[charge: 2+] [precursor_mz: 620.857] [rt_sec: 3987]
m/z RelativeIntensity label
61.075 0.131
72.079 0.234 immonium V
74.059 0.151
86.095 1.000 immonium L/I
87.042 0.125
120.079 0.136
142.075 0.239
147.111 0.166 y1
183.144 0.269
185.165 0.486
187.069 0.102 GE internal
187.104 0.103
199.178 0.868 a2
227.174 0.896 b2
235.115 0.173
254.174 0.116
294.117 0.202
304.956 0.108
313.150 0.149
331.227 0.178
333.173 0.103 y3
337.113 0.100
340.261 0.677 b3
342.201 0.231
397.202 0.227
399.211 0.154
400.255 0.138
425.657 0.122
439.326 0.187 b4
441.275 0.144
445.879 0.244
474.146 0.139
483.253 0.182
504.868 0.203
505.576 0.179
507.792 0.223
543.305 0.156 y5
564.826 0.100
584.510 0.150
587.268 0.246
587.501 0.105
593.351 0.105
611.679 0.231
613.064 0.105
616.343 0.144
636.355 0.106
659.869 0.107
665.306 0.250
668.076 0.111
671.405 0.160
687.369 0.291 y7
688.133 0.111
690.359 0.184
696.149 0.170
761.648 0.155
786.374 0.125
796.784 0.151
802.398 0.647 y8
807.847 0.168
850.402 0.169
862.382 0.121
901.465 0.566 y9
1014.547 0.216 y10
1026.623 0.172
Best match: LLLVDGSPIGEK (prob. 0.90)
Modified residues: none; Explained intensity: 42%; Protein: Large ribosomal subunit protein uL4m (L484_014155, W9R977); Protein positions: 236-247; Precursor neutral mass: 1239.699 Da; Stretches of unproven order: G6-S7, P8-I9, G10-E11

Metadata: Sample species: Morus alba. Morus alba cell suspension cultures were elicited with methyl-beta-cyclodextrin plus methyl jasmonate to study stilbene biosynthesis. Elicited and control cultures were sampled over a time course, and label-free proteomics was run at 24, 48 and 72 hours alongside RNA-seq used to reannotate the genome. Sample conditions: material: suspension culture cells; extract: total protein, phenol extraction, tryptic digest. The proteins had been digested by trypsin. Note that the data were acquired on 6550 iFunnel Q-TOF LC/MS with CID fragmentation.